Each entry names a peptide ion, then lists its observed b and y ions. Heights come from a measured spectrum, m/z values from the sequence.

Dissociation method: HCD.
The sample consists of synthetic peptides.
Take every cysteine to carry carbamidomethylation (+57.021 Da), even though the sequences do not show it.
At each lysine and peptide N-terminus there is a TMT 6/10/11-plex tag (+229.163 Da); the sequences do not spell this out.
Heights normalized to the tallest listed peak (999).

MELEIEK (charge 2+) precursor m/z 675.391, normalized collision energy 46
361.211(490) b1
376.276(310) y1
490.253(999) b2
505.318(180) y2
603.337(340) b3
618.402(120) y3
732.380(460) b4
747.445(50) y4
845.464(50) b5
860.529(30) y5
974.507(20) b6

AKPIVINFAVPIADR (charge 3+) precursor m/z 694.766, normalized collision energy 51
175.119(999) y1
290.146(70) y2
301.207(430) b1
329.736(599) b2++
361.183(130) y3
378.263(220) b3++
434.805(889) b4++
474.267(90) y4
484.339(589) b5++
540.881(160) b6++
571.320(350) y5
597.902(230) b7++
658.465(210) b2
670.388(60) y6
741.425(60) y7
755.518(40) b3
868.602(80) b4
888.494(30) y8
967.670(50) b5
1002.537(40) y9
1115.621(20) y10
1194.797(10) b7

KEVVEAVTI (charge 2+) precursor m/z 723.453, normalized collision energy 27
233.150(110) y2
332.218(10) y3
457.807(40) b4++
522.329(140) b5++
557.847(400) b6++
607.381(999) b7++
657.905(529) b8++
914.608(10) b4
1043.650(10) b5
1114.687(20) b6
1213.756(40) b7

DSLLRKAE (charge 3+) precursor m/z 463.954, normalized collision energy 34
148.060(130) y1
219.098(100) y2
345.197(480) b1
366.732(20) y4++
407.753(160) b5++
423.274(50) y5++
432.229(330) b2
479.816(50) y6++
523.332(999) y7++
545.313(649) b3
576.355(280) y3
658.397(120) b4

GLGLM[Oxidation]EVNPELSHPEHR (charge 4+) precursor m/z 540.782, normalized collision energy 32
175.119(210) y1
269.640(50) y4++
287.192(10) b1
312.178(170) y2
338.170(40) y5++
367.853(70) y9+++
381.686(20) y6++
400.276(70) b2
438.228(100) y7++
457.297(659) b3
502.749(70) y8++
530.916(20) y13+++
538.273(539) y4
551.275(819) y9++
570.381(999) b4
608.297(470) y10++
657.831(80) y11++
675.332(160) y5
717.417(220) b5
722.352(120) y12++
762.364(260) y6
795.870(30) y13++
846.459(360) b6
875.448(200) y7
945.528(30) b7
1004.491(60) y8
1101.544(90) y9

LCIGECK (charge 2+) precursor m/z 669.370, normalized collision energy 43
343.254(809) b1
376.276(330) y1
503.285(999) b2
536.306(450) y2
616.369(180) b3
665.349(100) y3
673.390(190) b4
722.370(460) y4
802.433(160) b5
835.455(140) y5
962.464(30) b6
995.485(180) y6

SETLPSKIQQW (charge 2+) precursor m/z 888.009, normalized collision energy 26
547.292(333) b3
657.905(333) b8++
660.377(999) b4
721.935(666) b9++
785.964(999) b10++
1115.641(999) y7

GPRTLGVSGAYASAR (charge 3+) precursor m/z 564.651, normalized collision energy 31
175.119(779) y1
246.156(70) y2
270.676(380) b3++
284.148(50) y5++
287.192(50) b1
319.666(20) y6++
321.200(130) b4++
333.188(130) y3
377.742(50) b5++
384.244(30) b2
391.693(50) y8++
404.225(280) y4
406.253(130) b6++
455.787(160) b7++
499.303(170) b8++
527.814(230) b9++
563.333(999) b10++
567.289(370) y5
638.326(180) y6
644.864(789) b11++
680.383(579) b12++
695.347(430) y7
703.381(80) y14++
723.899(490) b13++
759.417(270) b14++
782.379(709) y8
881.448(70) y9
910.567(20) b7
938.469(210) y10
1051.553(60) y11
1125.658(30) b10
1152.601(40) y12

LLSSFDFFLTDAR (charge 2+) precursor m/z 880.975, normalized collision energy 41
175.119(270) y1
246.156(999) y2
343.254(380) b1
361.183(40) y3
456.338(170) b2
462.231(30) y4
543.370(110) b3
575.315(30) y5
630.402(90) b4
722.383(30) y6
777.471(30) b5
869.452(230) y7
892.498(390) b6
984.479(20) y8
1039.566(120) b7
1131.547(10) y9
1186.635(30) b8
1218.579(20) y10
1305.611(40) y11
1418.695(40) y12

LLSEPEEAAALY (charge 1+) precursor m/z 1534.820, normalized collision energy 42
343.254(999) b1
456.338(659) b2
543.370(529) b3
672.413(370) b4
769.466(50) b5
898.508(90) b6
1027.551(120) b7
1098.588(50) b8
1169.625(20) b9

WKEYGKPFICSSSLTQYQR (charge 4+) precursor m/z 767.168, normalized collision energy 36
175.119(878) y1
303.178(136) y2
387.257(136) b2++
416.250(197) b1
451.779(363) b3++
466.241(348) y3
493.969(288) b6+++
533.310(242) b4++
575.343(741) b8+++
594.299(257) y4
613.037(833) b9+++
666.381(605) b10+++
695.347(787) y5
724.402(651) b12+++
740.450(409) b6++
753.413(696) b13+++
791.108(318) b14+++
808.431(333) y6
824.790(257) b15+++
862.511(303) b8++
867.477(151) b16+++
884.140(272) y18+++
895.463(439) y7
919.053(166) b9++
964.517(409) b18+++
982.495(500) y8
1001.025(257) y15++
1069.527(741) y9
1129.616(257) b13++
1147.078(182) y17++
1229.558(999) y10
1342.642(242) y11
1586.763(318) y13

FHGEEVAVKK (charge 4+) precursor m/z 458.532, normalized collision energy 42
257.652(999) b2++
286.163(400) b3++
350.684(440) b4++
367.270(210) y2++
376.276(320) y1
377.239(829) b1
415.206(320) b5++
416.805(270) y3++
452.323(759) y4++
464.740(30) b6++
501.857(240) y5++
514.298(310) b2
566.379(150) y6++
571.319(190) b3
630.900(40) y7++
659.411(50) y8++
700.362(200) b4
733.534(30) y2
829.404(110) b5
832.602(20) y3
903.639(20) y4
928.473(10) b6
999.510(20) b7

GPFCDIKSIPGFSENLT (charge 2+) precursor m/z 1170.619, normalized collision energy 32
287.192(110) b1
531.313(50) b3
682.376(450) b8++
738.918(999) b9++
787.444(80) b10++
806.370(460) b5
815.955(220) b11++
864.410(969) y8
889.489(390) b12++
919.455(120) b6
933.005(220) b13++
977.494(60) y9
997.526(260) b14++
1054.548(779) b15++
1111.090(599) b16++
1276.712(120) b7
1363.744(180) b8
1476.828(330) b9

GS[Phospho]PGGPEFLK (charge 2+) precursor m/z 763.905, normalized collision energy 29
287.192(110) b1
376.276(280) y1
454.190(569) b2
489.360(100) y2
537.313(20) y8++
608.264(60) b4
636.428(130) y3
665.286(100) b5
765.471(20) y4
862.524(170) y5
891.381(20) b7
919.545(130) y6
976.567(30) y7
1038.449(20) b8
1073.619(999) y8